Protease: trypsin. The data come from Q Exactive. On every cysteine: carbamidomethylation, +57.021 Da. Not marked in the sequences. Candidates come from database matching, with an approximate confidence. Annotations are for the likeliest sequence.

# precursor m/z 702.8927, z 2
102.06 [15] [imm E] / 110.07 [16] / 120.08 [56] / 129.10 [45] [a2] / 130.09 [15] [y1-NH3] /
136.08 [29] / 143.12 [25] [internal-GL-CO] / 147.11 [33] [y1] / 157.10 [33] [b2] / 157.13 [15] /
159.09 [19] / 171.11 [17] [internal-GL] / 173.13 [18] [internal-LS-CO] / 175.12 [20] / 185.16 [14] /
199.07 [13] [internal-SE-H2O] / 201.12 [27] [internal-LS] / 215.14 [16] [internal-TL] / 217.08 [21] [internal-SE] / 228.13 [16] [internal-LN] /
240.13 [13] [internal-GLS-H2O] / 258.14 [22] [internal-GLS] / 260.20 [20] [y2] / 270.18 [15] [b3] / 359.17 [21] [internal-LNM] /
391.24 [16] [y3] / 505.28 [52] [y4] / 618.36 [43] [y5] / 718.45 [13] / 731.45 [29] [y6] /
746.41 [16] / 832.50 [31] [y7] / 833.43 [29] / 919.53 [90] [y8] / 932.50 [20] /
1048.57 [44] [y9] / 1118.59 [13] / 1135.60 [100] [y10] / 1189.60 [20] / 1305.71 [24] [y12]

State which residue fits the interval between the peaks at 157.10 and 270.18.
The gap amounts to 113.08; the matching residue is leucine or isoleucine (L/I) at residue mass 113.08.

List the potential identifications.
VGLSESTLLNMLK
P(correct): 0.99
Other possibilities: none found